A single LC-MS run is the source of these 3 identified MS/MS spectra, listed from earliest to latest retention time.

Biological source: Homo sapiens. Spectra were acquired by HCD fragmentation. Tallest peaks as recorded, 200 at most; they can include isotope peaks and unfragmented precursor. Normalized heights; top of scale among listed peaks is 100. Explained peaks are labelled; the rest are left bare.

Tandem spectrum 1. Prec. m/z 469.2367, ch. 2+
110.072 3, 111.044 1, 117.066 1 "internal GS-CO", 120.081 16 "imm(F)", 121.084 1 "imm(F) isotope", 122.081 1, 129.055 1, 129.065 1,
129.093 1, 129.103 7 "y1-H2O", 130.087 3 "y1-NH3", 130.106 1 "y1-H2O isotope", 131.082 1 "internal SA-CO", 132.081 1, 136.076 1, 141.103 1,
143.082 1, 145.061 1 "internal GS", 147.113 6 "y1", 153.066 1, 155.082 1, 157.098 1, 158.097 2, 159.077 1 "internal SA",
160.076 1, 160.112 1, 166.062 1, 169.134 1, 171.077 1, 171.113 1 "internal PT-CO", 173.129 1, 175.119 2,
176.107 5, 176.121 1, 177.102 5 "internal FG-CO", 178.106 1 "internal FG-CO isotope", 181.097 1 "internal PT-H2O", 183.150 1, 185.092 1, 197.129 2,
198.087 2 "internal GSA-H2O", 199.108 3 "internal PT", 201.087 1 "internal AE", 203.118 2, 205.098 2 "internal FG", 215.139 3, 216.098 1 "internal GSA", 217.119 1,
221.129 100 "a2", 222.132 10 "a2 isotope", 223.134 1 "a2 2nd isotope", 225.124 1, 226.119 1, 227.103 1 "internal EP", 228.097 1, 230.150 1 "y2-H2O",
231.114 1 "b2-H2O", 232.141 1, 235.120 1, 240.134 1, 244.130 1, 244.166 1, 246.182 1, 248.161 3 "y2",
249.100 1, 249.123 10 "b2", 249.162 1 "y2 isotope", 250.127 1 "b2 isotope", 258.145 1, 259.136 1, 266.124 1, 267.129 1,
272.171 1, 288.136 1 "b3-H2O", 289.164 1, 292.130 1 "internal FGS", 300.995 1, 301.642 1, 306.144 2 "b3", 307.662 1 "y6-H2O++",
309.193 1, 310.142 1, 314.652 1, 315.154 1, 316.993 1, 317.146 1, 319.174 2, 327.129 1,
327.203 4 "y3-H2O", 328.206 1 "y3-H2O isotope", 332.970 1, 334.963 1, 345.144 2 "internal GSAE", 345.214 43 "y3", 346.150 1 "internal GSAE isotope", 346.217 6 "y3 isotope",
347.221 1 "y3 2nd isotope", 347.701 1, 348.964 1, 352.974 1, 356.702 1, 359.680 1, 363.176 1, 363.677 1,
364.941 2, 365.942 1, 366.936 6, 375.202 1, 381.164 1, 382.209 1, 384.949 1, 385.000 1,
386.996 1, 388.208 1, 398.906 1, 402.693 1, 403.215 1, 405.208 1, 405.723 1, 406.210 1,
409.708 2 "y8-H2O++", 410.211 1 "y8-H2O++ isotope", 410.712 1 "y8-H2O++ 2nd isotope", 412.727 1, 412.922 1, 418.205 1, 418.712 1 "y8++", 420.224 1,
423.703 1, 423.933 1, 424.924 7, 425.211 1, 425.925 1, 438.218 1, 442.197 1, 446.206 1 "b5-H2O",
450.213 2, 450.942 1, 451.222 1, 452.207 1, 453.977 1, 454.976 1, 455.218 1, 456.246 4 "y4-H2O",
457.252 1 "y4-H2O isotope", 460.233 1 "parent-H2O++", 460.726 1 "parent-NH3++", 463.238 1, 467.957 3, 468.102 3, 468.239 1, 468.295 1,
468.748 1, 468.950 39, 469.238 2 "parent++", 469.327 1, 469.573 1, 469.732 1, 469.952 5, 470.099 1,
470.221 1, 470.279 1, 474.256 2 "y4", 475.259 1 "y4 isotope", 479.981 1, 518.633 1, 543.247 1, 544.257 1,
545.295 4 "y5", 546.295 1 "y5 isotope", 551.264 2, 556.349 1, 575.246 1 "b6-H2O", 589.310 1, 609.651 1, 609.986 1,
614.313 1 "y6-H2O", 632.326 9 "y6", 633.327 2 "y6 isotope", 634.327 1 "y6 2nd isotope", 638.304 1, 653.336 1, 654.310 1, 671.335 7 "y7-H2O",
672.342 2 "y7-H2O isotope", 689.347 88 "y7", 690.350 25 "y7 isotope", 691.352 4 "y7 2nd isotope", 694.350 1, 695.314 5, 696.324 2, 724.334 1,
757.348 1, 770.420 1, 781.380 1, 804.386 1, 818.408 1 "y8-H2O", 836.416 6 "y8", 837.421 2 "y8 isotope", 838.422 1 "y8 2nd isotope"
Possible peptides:
- TFGSAEPTK, probability 0.99
Mods: none | Molecular formula: C41H64N10O15 | Calculated mass: 936.4553 Da | Explained intensity: 72% | Bond coverage: 8 of 8

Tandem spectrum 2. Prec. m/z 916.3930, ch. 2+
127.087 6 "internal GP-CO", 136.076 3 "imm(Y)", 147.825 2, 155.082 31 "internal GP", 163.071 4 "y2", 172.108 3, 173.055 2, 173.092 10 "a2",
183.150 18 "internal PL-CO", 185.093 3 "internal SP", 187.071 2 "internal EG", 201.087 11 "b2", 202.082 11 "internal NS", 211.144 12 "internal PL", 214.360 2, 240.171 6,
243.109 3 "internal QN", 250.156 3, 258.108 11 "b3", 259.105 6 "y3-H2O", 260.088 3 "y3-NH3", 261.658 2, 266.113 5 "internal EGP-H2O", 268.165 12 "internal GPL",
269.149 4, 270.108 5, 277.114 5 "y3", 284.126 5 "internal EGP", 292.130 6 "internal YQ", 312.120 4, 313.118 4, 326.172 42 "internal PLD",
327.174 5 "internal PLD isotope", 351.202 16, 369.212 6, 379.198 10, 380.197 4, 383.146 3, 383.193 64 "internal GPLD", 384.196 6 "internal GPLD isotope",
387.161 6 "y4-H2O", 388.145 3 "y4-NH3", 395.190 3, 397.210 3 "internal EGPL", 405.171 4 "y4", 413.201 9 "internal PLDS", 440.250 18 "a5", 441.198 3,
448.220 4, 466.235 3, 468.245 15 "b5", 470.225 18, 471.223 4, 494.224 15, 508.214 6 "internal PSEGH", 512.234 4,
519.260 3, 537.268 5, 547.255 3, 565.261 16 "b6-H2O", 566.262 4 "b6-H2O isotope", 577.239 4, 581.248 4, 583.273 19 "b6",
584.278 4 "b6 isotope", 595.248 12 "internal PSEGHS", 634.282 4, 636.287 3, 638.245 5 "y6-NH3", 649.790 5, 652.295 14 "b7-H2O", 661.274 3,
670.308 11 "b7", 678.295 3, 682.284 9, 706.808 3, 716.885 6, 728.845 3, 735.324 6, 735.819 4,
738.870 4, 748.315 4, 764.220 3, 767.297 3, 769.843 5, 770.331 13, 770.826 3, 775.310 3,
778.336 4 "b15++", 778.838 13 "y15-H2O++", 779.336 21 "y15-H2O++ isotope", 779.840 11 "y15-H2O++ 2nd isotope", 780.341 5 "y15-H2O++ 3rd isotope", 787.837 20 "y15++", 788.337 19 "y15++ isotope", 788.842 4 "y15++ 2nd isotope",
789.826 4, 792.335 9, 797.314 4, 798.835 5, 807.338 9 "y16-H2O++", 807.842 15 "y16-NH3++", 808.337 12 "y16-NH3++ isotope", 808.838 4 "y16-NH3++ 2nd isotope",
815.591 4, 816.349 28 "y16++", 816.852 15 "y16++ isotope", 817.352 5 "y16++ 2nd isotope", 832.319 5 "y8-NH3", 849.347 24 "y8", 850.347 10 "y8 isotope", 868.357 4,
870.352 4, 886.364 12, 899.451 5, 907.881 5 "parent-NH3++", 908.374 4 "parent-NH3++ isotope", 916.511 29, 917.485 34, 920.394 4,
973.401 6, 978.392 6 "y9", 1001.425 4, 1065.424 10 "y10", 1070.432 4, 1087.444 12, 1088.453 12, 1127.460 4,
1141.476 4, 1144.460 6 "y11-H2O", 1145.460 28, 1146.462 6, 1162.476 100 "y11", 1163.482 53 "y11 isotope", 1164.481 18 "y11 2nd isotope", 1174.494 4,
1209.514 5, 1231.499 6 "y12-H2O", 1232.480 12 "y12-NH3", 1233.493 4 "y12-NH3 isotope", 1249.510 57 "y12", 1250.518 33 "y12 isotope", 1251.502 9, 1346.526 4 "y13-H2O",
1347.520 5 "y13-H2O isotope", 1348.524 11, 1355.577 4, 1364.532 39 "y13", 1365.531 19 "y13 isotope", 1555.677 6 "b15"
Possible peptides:
- AEGPLDSPSEGHSYQNSG, probability 0.99
Mods: none | Molecular formula: C75H110N22O32 | Calculated mass: 1830.7656 Da | Explained intensity: 69% | Bond coverage: 11 of 17

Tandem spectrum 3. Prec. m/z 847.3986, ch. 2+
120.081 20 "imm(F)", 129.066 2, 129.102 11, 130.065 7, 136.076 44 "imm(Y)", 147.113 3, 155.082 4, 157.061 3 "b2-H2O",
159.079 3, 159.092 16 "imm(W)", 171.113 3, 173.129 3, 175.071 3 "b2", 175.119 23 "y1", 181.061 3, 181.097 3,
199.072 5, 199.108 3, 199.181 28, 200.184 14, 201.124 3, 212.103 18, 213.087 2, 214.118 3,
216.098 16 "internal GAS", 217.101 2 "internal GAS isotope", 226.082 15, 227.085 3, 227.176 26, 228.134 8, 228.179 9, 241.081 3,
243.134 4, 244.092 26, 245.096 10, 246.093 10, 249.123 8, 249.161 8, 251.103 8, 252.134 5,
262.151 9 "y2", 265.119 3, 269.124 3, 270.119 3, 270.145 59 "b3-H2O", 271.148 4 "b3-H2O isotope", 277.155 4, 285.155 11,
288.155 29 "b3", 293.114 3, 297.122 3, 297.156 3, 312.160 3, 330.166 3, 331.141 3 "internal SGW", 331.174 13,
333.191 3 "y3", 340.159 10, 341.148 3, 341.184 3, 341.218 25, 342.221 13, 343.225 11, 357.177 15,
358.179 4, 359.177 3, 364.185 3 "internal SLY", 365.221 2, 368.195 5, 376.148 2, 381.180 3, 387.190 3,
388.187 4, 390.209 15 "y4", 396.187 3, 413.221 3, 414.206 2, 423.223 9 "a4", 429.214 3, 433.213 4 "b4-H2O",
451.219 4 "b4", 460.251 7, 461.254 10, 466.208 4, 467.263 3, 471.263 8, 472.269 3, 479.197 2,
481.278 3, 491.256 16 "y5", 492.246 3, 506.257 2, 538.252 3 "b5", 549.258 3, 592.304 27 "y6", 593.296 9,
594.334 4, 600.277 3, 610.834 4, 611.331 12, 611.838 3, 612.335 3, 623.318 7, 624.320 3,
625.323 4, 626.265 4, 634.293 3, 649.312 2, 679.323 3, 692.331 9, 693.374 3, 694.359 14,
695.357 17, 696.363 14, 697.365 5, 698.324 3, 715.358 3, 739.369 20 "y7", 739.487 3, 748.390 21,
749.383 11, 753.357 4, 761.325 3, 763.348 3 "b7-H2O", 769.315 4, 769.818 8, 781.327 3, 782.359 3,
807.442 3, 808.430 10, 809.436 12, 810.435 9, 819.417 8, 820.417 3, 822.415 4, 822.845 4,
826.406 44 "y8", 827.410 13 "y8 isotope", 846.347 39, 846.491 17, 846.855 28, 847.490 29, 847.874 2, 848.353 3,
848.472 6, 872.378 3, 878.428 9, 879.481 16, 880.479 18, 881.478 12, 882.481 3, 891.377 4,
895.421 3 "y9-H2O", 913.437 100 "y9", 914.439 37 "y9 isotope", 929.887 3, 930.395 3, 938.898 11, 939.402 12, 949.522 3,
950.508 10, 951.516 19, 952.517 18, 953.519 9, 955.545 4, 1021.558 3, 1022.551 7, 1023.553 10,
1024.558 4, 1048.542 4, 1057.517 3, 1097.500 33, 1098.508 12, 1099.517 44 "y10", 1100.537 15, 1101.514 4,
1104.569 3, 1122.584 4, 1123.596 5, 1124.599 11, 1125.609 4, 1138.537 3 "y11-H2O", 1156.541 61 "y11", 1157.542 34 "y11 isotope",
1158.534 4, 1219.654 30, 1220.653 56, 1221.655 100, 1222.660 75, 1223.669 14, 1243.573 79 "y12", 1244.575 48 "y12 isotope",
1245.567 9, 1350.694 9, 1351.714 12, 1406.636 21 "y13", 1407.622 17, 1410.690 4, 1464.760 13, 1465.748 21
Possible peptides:
- SSLYSGWSSFTTGASR, probability 0.99
Mods: none | Molecular formula: C74H108N20O26 | Calculated mass: 1692.7744 Da | Explained intensity: 36% | Bond coverage: 14 of 15